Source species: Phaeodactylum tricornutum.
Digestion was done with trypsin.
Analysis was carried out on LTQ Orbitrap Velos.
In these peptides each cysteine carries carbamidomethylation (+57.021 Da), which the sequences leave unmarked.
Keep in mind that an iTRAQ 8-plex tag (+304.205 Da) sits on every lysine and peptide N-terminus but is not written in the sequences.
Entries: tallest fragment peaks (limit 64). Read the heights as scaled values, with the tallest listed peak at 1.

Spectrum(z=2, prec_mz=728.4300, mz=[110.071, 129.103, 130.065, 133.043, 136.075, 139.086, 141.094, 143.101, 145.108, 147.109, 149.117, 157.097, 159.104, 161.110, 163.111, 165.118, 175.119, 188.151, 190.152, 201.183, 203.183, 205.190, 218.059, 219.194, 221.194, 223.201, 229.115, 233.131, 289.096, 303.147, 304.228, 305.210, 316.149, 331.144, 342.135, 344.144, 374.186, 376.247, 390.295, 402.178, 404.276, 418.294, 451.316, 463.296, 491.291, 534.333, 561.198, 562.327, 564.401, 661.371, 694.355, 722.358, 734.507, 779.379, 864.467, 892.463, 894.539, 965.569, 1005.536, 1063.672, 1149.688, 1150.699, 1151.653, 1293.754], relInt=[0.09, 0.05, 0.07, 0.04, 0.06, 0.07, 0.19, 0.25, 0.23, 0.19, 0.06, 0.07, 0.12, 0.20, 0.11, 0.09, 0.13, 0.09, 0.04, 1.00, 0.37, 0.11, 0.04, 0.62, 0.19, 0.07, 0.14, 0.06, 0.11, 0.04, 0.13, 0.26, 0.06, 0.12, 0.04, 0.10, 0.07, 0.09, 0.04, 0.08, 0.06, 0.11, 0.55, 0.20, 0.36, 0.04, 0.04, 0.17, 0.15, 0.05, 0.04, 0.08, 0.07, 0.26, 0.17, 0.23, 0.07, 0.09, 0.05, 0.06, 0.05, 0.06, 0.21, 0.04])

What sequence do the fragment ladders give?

Precursor neutral mass is 1454.845 Da (m/z 728.4300, charge state 2+).

y ladder (C-terminus first), start = water + proton (19.018):
y1 451.316: +432.298 = K(+304.21)
y2 564.401: +113.085 = L/I
y4 734.507: +170.106 = possibly A + V, or G + L/I
y5 894.539: +160.032 = C(+57.02)
y6 965.569: +71.030 = A
From: last y ion; to: whole peptide (MH+); difference: 490.28 = W with the terminal +304.21

b ions in order from the N-terminus, measured from a proton (1.007):
b1 491.291: +490.284 = W with the terminal +304.21
b2 562.327: +71.036 = A
b3 722.358: +160.031 = C(+57.02)
b4 779.379: +57.021 = G
b5 892.463: +113.084 = L/I
From the end of the b ladder to the whole peptide (MH+, less water): 545.38 = possibly K(+304.21) + L/I

The matched peptide is WACGLIK, calculated mass 1454.853 Da. These steps cannot tell L from I.

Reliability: near certain, 99%
Fragment matches: [(133.04, "immonium C(cam)"), (289.10, "int. ACG"), (305.21, "tag ion"), (331.14, "int. CGL"), (402.18, "int. ACGL"), (451.32, "y1+"), (463.30, "a1+"), (491.29, "b1+"), (534.33, "a2+"), (562.33, "b2+"), (564.40, "y2+"), (722.36, "b3+"), (734.51, "y4+"), (779.38, "b4+"), (864.47, "a5+"), (892.46, "b5+"), (894.54, "y5+"), (965.57, "y6+")]